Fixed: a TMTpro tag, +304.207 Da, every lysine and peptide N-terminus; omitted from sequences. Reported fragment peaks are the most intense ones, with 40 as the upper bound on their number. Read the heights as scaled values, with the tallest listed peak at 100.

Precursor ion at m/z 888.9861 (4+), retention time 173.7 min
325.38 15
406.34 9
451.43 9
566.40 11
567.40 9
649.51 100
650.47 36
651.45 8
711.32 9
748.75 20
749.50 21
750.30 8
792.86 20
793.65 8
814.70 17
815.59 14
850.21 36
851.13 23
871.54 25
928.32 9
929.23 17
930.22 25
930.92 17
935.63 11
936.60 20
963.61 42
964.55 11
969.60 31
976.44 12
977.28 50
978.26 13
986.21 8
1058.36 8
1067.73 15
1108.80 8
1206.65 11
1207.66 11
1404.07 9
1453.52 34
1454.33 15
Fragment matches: y3++ = 325.38, b1 = 406.34, y1 = 451.43, y3 = 649.51, y3 isotope = 650.47, y4 = 748.75, y11++ = 792.86, b12++ = 814.70, b13++ = 850.21, y14++ = 928.32, b15++ = 929.23, a6 = 935.63, b6 or y15++ = 963.61
Shortlist:
- TPDTPFSLFEGMAGTIYFLADLLVPTK [0.90]
Mods: only the fixed ones | Elemental formula: C155[13C]14H260N30[15N]4O46S | Theoretical neutral mass: 3551.9123 Da | Precursor mass error: +0.8 ppm | Matched intensity: 44% | Backbone bonds with an ion: 8 of 26 | Species: Homo sapiens | Order not shown by the fragments: P2-M12, G14-T15, Y17-L23, P25-T26

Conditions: Biological source: Homo sapiens. Recorded for this sample: strain: HEK293T; material: cultured cells; extract: AHA-labelled newly synthesized proteins, streptavidin enrichment. The peptides come from proteins digested with trypsin. Fragmentation by CID; spectra measured on Orbitrap Fusion Lumos. Expect fragment mass errors of up to 0.5 m/z.